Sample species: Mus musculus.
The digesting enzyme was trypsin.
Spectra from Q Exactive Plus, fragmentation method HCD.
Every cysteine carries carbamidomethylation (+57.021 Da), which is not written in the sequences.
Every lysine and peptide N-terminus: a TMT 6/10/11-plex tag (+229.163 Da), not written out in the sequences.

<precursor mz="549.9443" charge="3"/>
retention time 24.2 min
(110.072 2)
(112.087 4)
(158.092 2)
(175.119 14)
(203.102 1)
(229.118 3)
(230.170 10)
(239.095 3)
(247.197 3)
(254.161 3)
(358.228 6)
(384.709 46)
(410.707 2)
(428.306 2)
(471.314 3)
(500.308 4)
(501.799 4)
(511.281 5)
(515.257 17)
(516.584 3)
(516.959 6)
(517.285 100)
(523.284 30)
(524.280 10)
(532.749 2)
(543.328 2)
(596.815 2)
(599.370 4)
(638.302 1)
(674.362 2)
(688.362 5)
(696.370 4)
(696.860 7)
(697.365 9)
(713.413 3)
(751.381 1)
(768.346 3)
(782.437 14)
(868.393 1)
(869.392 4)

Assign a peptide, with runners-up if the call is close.
QLQNS(+79.97)PRPGGER [firm]

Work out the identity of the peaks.
175.119 y(1)
515.257 y(5)
384.709 y(7)(2+)
358.228 b(1)
471.314 b(2)
599.370 b(3)
713.413 b(4)
158.092 y(1)-17
751.381 y(7)-17
596.815 y(11)-98(2+)
782.437 b(5)-98
688.362 b(11)-98(2+)
517.285 prec-98(3+)
254.161 PR internal
112.087 imm. R-17
230.170 whole tag

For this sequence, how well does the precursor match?
m/z calculated: 549.9437. Resulting error: +1.1 ppm.

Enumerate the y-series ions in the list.
y1, y5 and y7.